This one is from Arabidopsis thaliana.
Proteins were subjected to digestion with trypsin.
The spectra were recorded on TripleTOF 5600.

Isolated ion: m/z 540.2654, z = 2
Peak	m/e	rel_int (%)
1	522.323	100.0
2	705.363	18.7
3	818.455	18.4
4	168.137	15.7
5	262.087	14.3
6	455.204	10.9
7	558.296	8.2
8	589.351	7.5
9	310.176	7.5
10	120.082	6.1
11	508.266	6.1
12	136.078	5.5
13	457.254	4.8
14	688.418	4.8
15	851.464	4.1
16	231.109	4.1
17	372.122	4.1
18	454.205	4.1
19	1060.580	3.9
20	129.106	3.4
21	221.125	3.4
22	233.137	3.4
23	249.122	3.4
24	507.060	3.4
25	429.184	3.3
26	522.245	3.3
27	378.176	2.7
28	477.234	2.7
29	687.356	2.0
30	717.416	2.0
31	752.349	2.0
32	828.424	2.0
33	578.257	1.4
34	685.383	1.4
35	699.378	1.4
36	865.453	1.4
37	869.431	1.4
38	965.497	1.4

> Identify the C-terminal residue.
Lysine, symbol K.

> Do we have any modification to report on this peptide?
Yes, report oxidation on M3.

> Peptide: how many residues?
It contains 9 residues.

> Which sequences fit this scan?
GGM[+15.9949]IFTFYK
Certainty: 99%

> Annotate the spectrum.
- y5, 705.363
- y6, 818.455
- b3, 262.087
- y4, 558.296
- y2, 310.176
- Imm-F, 120.082
- precursor-CH4SO(2+), 508.266
- Imm-Y, 136.078
- y3, 457.254
- b5, 522.245
- y5-H2O, 687.356
- b7-H2O, 752.349
- b8-CH4SO, 869.431
- y7, 965.497

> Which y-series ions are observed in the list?
y2, y3, y4, y5, y6 and y7.

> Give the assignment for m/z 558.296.
mz=558.296; ion=y4; description=the last 4 residues (TFYK), charge 1+

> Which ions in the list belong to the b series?
b3 and b5.